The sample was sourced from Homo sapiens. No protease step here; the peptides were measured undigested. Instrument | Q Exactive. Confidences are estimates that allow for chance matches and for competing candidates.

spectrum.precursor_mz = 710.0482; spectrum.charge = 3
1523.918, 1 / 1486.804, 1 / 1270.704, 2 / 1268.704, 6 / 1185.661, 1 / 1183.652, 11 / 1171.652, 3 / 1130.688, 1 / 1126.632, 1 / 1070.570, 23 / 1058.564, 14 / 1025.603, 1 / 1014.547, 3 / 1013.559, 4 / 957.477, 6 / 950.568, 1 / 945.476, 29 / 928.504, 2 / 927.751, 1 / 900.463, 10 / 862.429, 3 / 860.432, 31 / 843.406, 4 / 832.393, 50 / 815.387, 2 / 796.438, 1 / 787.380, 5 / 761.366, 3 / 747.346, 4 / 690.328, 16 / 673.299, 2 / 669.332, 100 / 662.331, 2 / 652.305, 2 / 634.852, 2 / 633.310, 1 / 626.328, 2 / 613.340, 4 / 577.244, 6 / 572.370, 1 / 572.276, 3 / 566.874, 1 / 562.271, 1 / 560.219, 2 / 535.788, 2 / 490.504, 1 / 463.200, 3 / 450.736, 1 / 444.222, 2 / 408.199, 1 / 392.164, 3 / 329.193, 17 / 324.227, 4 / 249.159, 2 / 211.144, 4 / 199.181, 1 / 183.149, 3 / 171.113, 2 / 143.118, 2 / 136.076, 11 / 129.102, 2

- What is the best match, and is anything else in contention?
  VAPFM[Oxidation]ANIPLLLYPQDGPR 0.99

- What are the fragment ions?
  {"Imm-Y": 136.076, "a2": 143.118, "b2": 171.113, "internal-IP-CO": 183.149, "internal-IP": 211.144, "internal-IPL": 324.227, "y3": 329.193, "internal-PFM[Oxidation]": 392.164, "y4": 444.222, "internal-APFM[Oxidation]": 463.200, "b5": 562.271, "y5": 572.276, "internal-PFM[Oxidation]AN": 577.244, "b6": 633.310, "y11^2+": 634.852, "y6-NH3": 652.305, "y6": 669.332, "internal-PFM[Oxidation]ANI": 690.328, "b7": 747.346, "b8-CH4SO": 796.438, "y7": 832.393, "b8-NH3": 843.406, "b8": 860.432, "y8": 945.476, "b9": 957.477, "y9": 1058.564, "b10": 1070.570, "y10": 1171.652, "b11": 1183.652, "y11": 1268.704}

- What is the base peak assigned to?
  The signal at m/z 669.332 corresponds to y6, namely the last 6 residues (PQDGPR), charge 1+.

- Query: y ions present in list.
  y3, y4, y5, y6, y7, y8, y9, y10 and y11.